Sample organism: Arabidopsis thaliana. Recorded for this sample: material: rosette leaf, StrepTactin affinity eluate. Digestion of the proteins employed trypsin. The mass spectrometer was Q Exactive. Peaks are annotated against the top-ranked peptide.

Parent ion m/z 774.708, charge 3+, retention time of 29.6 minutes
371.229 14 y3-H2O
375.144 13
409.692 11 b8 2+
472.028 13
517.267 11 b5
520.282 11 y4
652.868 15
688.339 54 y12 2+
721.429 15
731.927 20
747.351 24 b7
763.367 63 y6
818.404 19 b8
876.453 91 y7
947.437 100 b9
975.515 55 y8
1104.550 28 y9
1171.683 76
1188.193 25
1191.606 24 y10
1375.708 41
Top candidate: AKETSTEAEPSSEVLNEMIEK
Certainty: 0.99
Modifications: none
Elemental formula: C96H160N24O40S
Backbone bonds with an ion: 10 of 20
Precursor neutral mass: 2321.102 Da